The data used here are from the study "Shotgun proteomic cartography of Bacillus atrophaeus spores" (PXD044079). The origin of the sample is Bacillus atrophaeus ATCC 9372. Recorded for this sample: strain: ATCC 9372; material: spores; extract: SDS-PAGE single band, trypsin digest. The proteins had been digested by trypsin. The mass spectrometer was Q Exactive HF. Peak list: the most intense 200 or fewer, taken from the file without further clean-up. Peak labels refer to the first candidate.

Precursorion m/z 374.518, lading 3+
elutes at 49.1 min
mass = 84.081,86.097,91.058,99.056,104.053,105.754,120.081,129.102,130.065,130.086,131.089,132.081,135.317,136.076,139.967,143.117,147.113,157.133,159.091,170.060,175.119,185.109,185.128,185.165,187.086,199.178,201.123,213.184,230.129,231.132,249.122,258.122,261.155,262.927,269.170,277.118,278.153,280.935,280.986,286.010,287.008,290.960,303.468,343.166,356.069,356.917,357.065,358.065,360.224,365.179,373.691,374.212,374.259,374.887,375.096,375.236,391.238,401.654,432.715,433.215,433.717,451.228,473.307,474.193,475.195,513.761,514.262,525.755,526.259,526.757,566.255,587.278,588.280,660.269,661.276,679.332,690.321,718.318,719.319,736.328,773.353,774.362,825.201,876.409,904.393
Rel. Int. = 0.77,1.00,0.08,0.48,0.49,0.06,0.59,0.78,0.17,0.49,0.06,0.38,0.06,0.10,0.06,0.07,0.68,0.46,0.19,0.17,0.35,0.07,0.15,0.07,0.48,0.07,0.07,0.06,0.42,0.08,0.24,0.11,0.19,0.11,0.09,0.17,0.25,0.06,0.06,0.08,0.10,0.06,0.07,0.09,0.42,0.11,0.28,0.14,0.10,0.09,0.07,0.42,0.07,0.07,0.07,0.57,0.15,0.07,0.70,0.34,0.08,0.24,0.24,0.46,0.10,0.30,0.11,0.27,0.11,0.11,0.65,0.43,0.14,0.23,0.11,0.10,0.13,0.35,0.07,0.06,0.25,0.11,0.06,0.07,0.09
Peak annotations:
immonium K-NH3	84.081
immonium L/I	86.097
immonium M	104.053
y1-H2O	129.102
y1-NH3	130.086
y1-NH3 isotope	131.089
y1	147.113
immonium W	159.091
a2	230.129
a2 isotope	231.132
b2	258.122
y2	278.153
y3	391.238
y7++	432.715
y7++ isotope	433.215
y7++ 2nd isotope	433.717
int SRDD	474.193
int SRDD isotope	475.195
y8++	525.755
y8++ isotope	526.259
y8++ 2nd isotope	526.757
Candidate: AWSRDDLMK (near certain, 99%)
Chemical formula: C48H76N14O15S
Calculated mass: 1120.5335 Da
Cleavages seen: 5 of 8
Residues whose order the peaks leave open: S3-D6